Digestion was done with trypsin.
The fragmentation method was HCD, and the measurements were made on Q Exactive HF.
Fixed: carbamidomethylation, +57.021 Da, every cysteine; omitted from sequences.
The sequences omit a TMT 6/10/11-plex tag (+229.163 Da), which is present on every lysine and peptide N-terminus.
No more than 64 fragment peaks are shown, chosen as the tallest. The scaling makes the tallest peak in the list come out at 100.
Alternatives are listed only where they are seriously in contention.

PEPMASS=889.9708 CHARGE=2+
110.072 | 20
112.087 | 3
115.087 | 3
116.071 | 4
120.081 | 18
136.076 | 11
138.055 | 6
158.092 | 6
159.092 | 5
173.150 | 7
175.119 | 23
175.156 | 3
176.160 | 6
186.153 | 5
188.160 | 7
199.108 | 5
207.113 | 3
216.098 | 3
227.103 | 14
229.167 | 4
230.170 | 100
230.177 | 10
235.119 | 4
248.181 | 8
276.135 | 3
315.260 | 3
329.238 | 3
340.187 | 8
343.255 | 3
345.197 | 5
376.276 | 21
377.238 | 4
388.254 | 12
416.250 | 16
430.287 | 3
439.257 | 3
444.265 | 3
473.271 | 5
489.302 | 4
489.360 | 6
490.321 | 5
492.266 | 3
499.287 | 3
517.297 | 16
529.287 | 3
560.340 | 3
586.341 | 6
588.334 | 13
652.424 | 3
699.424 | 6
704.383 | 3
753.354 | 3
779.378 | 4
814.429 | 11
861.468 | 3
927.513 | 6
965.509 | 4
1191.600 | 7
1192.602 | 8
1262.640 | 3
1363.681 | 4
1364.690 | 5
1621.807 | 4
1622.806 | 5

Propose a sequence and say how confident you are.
{"WTAPELVTSFQDR": 0.99}

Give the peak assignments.
112.087: imm(R-17) | 120.081: imm(F) | 158.092: y1-17 | 159.092: imm(W) | 175.119: y1 | 230.170: cleaved tag | 340.187: internal PEL | 388.254: a1 | 416.250: b1 | 439.257: internal PELV | 489.302: a2 | 499.287: b2-18 | 517.297: b2 | 560.340: a3 | 588.334: b3 | 753.354: y6 | 814.429: b5 | 927.513: b6 | 965.509: y8 | 1191.600: y10 | 1192.602: y10 M+1 | 1262.640: y11 | 1363.681: y12 | 1364.690: y12 M+1

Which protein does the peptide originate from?
Serine/threonine-protein kinase LMTK2 (LMTK2, Q8IWU2), residues 308 to 320.

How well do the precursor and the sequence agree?
+3.9 ppm, based on a calculated m/z of 889.9674.

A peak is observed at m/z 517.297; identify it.
Assignment for m/z 517.297: b2, i.e. the first 2 residues (WT), charge 1+.